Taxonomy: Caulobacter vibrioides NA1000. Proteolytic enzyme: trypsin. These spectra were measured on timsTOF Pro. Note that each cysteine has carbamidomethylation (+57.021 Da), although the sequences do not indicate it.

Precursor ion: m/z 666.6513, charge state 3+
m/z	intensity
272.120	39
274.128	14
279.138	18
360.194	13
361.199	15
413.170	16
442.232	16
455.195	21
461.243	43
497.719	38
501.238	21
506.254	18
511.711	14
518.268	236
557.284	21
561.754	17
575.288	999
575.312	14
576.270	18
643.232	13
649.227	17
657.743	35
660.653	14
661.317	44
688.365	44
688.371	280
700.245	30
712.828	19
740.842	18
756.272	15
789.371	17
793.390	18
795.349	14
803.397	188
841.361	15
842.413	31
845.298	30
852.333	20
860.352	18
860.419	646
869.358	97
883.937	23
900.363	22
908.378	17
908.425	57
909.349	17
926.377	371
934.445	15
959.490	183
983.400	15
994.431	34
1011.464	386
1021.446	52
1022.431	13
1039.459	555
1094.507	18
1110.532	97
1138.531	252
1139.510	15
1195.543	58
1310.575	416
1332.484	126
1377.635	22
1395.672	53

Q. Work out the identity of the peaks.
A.
* 360.194 = y3
* 461.243 = y4
* 518.268 = y5
* 575.288 = y6
* 688.371 = y7
* 803.397 = y8
* 860.419 = y9
* 959.490 = y10
* 756.272 = b8
* 869.358 = b9
* 926.377 = b10
* 1039.459 = b11
* 1138.531 = b12
* 1195.543 = b13
* 1310.575 = b14
* 740.842 = b16 2+
* 501.238 = y5-NH3
* 557.284 = y6-H2O
* 842.413 = y9-H2O
* 852.333 = b9-NH3
* 909.349 = b10-NH3
* 1021.446 = b11-H2O
* 1022.431 = b11-NH3
* 841.361 = a9
* 1011.464 = a11
* 1110.532 = a12
* 660.653 = prec-H2O 3+

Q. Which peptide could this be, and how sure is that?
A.
1) MDGNHSGGLGLVGDIGGTNAR (0.99)

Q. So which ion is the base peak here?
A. At m/z 575.288 the ion is y6, which denotes the last 6 residues (GGTNAR), charge 1+.